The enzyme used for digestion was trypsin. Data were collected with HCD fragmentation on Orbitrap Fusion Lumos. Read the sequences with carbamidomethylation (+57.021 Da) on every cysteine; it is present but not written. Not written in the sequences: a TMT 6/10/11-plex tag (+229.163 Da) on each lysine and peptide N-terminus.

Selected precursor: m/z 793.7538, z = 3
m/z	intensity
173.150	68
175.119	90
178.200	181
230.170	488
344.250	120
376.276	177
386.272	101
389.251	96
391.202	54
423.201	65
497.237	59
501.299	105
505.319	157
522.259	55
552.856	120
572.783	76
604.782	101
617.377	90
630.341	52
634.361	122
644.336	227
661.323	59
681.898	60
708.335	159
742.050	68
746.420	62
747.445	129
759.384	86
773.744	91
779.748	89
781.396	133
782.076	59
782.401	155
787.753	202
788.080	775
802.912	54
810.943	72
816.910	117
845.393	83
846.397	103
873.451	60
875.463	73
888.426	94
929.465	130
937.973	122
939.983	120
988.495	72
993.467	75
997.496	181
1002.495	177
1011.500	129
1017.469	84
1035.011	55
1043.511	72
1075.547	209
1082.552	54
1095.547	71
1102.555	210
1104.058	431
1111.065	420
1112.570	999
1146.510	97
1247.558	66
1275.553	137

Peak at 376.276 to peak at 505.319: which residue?
Observed 129.043, residue mass 129.043, matched to glutamate (E).

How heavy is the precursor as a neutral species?
Applying (m/z − 1.00728) × 3 yields 2378.240 Da.

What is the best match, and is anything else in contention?
RDEEEEEEKLEEK
Match confidence: confident

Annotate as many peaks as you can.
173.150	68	?
175.119	90	?
178.200	181	?
230.170	488	cleaved tag
344.250	120	?
376.276	177	y1
386.272	101	b1
389.251	96	?
391.202	54	?
423.201	65	?
497.237	59	?
501.299	105	b2
505.319	157	y2
522.259	55	?
552.856	120	y5^2
572.783	76	?
604.782	101	?
617.377	90	y6^2
630.341	52	b3
634.361	122	y3
644.336	227	?
661.323	59	?
681.898	60	y7^2
708.335	159	?
742.050	68	?
746.420	62	y8^2
747.445	129	y4
759.384	86	b4
773.744	91	?
779.748	89	?
781.396	133	?
782.076	59	?
782.401	155	?
787.753	202	precursor-H2O^3
788.080	775	precursor-NH3^3
802.912	54	?
810.943	72	y9^2
816.910	117	b9^2
845.393	83	?
846.397	103	?
873.451	60	b10^2
875.463	73	y10^2
888.426	94	b5
929.465	130	b11-NH3^2
937.973	122	b11^2
939.983	120	y11^2
988.495	72	y12-H2O^2
993.467	75	?
997.496	181	y12^2
1002.495	177	b12^2
1011.500	129	?
1017.469	84	b6
1035.011	55	?
1043.511	72	?
1075.547	209	?
1082.552	54	?
1095.547	71	?
1102.555	210	?
1104.058	431	?
1111.065	420	?
1112.570	999	?
1146.510	97	b7
1247.558	66	a8
1275.553	137	b8

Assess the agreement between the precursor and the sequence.
That is an error of -1.1 ppm, since the calculated m/z is 793.7547.

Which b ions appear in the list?
b1, b2, b3, b4, b5, b6, b7, b8, b9, b10, b11 and b12.

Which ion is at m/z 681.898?
That peak, m/z 681.898, is y7^2: the last 7 residues (EEKLEEK), charge 2+.